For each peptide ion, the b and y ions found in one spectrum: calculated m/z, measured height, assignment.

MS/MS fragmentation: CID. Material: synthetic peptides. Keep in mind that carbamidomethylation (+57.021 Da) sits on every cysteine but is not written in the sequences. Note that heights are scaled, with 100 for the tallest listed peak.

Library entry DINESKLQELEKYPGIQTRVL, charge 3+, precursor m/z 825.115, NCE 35
343.161 1 b3+
344.169 1 b6++
365.235 1 y6++
387.271 1 y3+
442.272 10 y8++
472.204 2 b4+
488.319 2 y4+
523.803 8 y9++
529.262 1 b9++
559.236 2 b5+
585.804 1 b10++
587.851 4 y10++
616.378 6 y5+
650.325 1 b11++
652.372 2 y11++
687.331 1 b6+
708.914 4 y12++
714.372 1 b12++
729.462 4 y6+
773.435 5 y13++
786.483 37 y7+
795.904 35 b13++
800.415 3 b7+
837.465 1 y14++
844.430 1 b14++
872.941 1 b15++
883.536 100 y8+
894.007 9 y15++
928.473 3 b8+
929.483 2 b16++
958.054 6 y16++
993.513 2 b17++
1001.570 16 y17++
1044.036 1 b18++
1046.599 21 y9+
1057.516 8 b9+
1066.092 7 y18++
1122.087 1 b19++
1123.113 15 y19++
1170.600 3 b10+
1171.621 2 b20++
1174.694 3 y10+
1179.655 1 y20++
1299.643 9 b11+
1303.737 1 y11+
1416.821 1 y12+
1427.738 4 b12+
1545.864 1 y13+
1590.801 2 b13+
1673.922 1 y14+
1915.101 1 y16+

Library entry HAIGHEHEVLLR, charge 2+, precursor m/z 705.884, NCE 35
209.103 15 b2+
288.203 3 y2+
322.187 8 b3+
323.159 2 b6++
379.209 8 b4+
401.287 8 y3+
448.253 2 y7++
456.210 1 b8++
500.355 18 y4+
505.744 9 b9++
516.268 17 b5+
545.294 7 y9++
601.836 100 y10++
629.398 12 y5+
637.354 48 y11++
645.310 20 b6+
766.457 34 y6+
782.369 4 b7+
895.500 30 y7+
911.412 16 b8+
1010.480 9 b9+
1032.558 22 y8+
1089.580 75 y9+
1123.564 6 b10+
1202.664 57 y10+
1236.648 11 b11+
1273.701 5 y11+

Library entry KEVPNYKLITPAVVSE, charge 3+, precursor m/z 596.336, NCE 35
235.092 20 y2+
258.145 1 b2+
334.161 9 y3+
357.213 4 b3+
366.190 1 b6++
430.237 1 b7++
433.229 1 y4+
454.266 1 b4+
486.779 1 b8++
504.266 1 y5+
528.819 1 y10++
543.321 16 b9++
568.309 1 b5+
601.319 1 y6+
610.350 1 y11++
642.372 1 b11++
667.372 1 y12++
677.890 7 b12++
702.367 9 y7+
715.898 1 y13++
727.424 44 b13++
731.372 3 b6+
765.432 1 y14++
776.958 100 b14++
815.451 1 y8+
820.475 50 b15++
859.467 1 b7+
928.535 1 y9+
972.551 1 b8+
1085.635 1 b9+
1186.683 1 b10+
1283.736 1 b11+
1354.773 1 b12+

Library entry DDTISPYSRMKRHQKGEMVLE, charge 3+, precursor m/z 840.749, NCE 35
261.145 2 y2+
332.109 4 b3+
360.213 1 y3+
403.210 1 y7++
445.193 2 b4+
467.239 1 y8++
491.253 1 y4+
518.241 1 b9++
532.225 1 b5+
620.296 1 y5+
629.278 1 b6+
677.317 6 y6+
743.387 4 y12++
792.341 100 b7+
794.388 5 b13++
805.412 5 y7+
821.437 6 y13++
858.418 5 b14++
864.953 5 y14++
879.373 1 b8+
922.465 18 b15++
933.471 1 y8+
946.485 1 y15++
950.976 2 b16++
995.011 6 y16++
1015.497 13 b17++
1035.474 1 b9+
1038.527 23 y17++
1070.530 2 y9+
1081.017 9 b18++
1130.552 21 b19++
1145.593 1 y19++
1166.515 1 b10+
1187.094 3 b20++
1226.631 1 y10+
1294.610 1 b11+
1354.726 1 y11+
1450.711 1 b12+
1485.766 1 y12+
1900.945 1 b16+

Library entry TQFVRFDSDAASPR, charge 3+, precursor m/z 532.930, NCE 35
175.119 1 y1+
180.106 1 y3++
215.624 1 y4++
230.114 15 b2+
251.143 1 y5++
272.172 1 y2+
308.656 1 y6++
316.679 1 b5++
352.172 1 y7++
359.204 7 y3+
377.182 3 b3+
390.214 1 b6++
409.686 1 y8++
430.241 13 y4+
447.727 3 b7++
476.250 2 b4+
483.220 1 y9++
491.243 2 b8++
501.278 8 y5+
548.757 4 b9++
561.270 4 y10++
584.275 5 b10++
610.805 12 y11++
616.305 3 y6+
619.794 5 b11++
632.352 1 b5+
663.310 1 b12++
684.339 100 y12++
703.337 4 y7+
748.368 1 y13++
779.420 1 b6+
818.364 1 y8+
894.447 1 b7+
965.432 1 y9+
981.479 1 b8+
1096.506 1 b9+
1121.533 1 y10+
1167.543 1 b10+